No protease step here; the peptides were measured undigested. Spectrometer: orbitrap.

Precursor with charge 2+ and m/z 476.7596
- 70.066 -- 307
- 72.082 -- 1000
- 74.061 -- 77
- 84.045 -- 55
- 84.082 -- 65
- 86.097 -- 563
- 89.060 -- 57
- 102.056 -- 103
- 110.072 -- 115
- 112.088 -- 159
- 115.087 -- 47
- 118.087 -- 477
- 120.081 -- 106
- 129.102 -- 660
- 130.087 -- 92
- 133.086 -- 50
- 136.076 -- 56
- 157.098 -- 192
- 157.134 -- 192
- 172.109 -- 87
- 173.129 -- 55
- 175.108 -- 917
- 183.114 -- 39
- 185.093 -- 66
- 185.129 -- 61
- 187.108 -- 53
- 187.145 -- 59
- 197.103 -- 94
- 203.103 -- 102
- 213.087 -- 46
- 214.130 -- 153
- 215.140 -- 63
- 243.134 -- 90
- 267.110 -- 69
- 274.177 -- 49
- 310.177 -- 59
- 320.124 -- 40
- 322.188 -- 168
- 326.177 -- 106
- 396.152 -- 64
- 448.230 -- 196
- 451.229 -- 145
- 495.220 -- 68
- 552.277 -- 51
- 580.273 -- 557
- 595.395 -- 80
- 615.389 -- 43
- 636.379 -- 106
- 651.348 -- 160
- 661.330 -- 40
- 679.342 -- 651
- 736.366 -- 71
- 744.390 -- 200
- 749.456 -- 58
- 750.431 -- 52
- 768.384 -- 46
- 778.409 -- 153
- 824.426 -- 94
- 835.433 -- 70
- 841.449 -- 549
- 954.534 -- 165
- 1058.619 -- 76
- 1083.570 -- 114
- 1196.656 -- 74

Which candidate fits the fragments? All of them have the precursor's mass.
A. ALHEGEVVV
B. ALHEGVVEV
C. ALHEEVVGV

Option C: ALHEEVVGV. Count the b and y ions that match: 7 for A, 6 for B and 11 for C.

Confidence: near certain, 99%
Peak labels: 72.082 = imm. V | 84.045 = imm. E-H2O | 86.097 = imm. L/I | 102.056 = imm. E | 110.072 = imm. H | 118.087 = y1 | 157.098 = y2-H2O | 157.134 = a2 | 175.108 = y2 | 185.129 = b2 | 267.110 = int(HE) | 274.177 = y3 | 322.188 = b3 | 396.152 = int(HEE) | 451.229 = b4 | 495.220 = int(HEEV) | 552.277 = a5 | 580.273 = b5 | 651.348 = a6 | 661.330 = b6-H2O | 679.342 = b6 | 768.384 = y7 | 778.409 = b7 | 835.433 = b8